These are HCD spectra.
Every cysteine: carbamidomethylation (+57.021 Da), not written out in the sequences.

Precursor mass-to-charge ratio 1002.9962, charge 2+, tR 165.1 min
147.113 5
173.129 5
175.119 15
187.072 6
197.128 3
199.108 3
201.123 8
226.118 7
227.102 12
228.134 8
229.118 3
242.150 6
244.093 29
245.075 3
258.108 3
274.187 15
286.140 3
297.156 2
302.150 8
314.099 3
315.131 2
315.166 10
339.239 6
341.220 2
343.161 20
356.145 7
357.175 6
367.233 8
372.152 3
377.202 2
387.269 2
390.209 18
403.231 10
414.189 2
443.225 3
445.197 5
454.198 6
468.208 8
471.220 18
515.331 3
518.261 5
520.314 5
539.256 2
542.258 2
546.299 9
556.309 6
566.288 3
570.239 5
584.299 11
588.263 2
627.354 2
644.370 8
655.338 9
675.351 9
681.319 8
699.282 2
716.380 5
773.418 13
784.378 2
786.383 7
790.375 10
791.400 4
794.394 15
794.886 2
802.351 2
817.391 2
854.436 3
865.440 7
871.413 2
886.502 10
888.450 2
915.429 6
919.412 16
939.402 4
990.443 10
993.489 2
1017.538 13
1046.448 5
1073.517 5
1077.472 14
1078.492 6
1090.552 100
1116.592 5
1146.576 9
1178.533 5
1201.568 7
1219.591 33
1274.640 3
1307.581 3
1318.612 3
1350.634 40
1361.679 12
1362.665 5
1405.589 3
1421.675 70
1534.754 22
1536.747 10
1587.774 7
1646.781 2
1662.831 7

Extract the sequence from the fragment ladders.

The 2+ precursor at m/z 1002.9962 corresponds to a neutral mass of 2003.978 Da.

y series read C-terminus first; origin at water plus a proton (19.018):
y1 175.119: +156.101 = R
y2 274.187: +99.068 = V
y3 403.231: +129.044 = E
y4 518.261: +115.030 = D
y5 681.319: +163.058 = Y
y6 794.394: +113.075 = L/I
y7 865.440: +71.046 = A
y8 993.489: +128.049 = Q
y9 1090.552: +97.063 = P
y10 1219.591: +129.039 = E
y11 1350.634: +131.043 = M
y12 1421.675: +71.041 = A
y13 1534.754: +113.079 = L/I
y14 1662.831: +128.077 = Q
Last y ion to whole peptide (MH+): 342.15 = residues not identified by this step

Here is the b series, read from the N-terminus and starting from a proton (1.007):
b ion 244.093: +243.086 = possibly D + Q, or E + N, or G + W
b ion 343.161: +99.068 = V
b ion 471.220: +128.059 = Q
b ion 584.299: +113.079 = L/I
b ion 655.338: +71.039 = A
b ion 786.383: +131.045 = M
b ion 915.429: +129.046 = E

So far the sequence reads {243.086}VQLAMEPQALYDEVR, with masses in place of the unread parts. L = Leu or Ile.

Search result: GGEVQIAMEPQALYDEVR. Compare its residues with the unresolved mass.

GGE weighs 243.086, for the gap of 243.086.
The whole peptide comes to 2003.962 Da, against 2003.978 measured.

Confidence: fairly confident
Ion assignments: 175.119 (y1+) | 187.072 (internal GE) | 199.108 (internal EP-CO) | 201.123 (internal EV-CO) | 226.118 (internal PQ) | 227.102 (internal EP) | 228.134 (internal VQ) | 229.118 (internal EV) | 242.150 (internal QI) | 244.093 (b3+) | 245.075 (internal DE) | 274.187 (y2+) | 286.140 (internal GEV) | 297.156 (internal PQA) | 315.166 (a4+) | 341.220 (internal VQI) | 343.161 (b4+) | 357.175 (internal EVQ) | 403.231 (y3+) | 443.225 (a5+) | 454.198 (b5-NH3+) | 471.220 (b5+) | 518.261 (y4+) | 556.309 (a6+) | 566.288 (b6-H2O+) | 584.299 (b6+) | 655.338 (b7+) | 681.319 (y5+) | 786.383 (b8+) | 794.394 (y6+) | 865.440 (y7+) | 915.429 (b9+) | 993.489 (y8+) | 1073.517 (y9-NH3+) | 1090.552 (y9+) | 1201.568 (y10-H2O+) | 1219.591 (y10+) | 1350.634 (y11+) | 1421.675 (y12+) | 1534.754 (y13+) | 1662.831 (y14+)